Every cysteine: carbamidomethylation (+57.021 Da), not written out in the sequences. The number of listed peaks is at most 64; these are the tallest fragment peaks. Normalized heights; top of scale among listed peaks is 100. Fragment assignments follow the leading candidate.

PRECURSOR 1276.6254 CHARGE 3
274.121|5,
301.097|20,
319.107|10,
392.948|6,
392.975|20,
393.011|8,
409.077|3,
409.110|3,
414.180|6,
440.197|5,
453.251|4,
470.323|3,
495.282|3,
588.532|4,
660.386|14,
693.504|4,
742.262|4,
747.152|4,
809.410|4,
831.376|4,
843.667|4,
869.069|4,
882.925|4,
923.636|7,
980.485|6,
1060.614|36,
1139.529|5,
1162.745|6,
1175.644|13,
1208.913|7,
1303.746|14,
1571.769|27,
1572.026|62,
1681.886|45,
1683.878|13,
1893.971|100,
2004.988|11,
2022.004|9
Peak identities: 660.386 -> y5+, 1060.614 -> y9+, 1175.644 -> y10+ +D, 1303.746 -> y11+ +K, 1681.886 -> y15+, 1893.971 -> y17+ +PD, 2022.004 -> y18+ +Q, 319.107 -> b3+ +ACS, 2004.988 -> y18-NH3+, 301.097 -> b3-H2O+, 414.180 -> b4-H2O+
Possible sequences:
* ACSIAQTAFNESIGQLDQPDSGSFKDSTLVMQLLR	low, 60%
Precursor neutral mass: 3826.854 Da

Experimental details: The sample under study is from Schistosoma mansoni. Experimental condition: material: esophageal fragment; time: adult, 45 days after mouse infection. Proteins were digested with trypsin.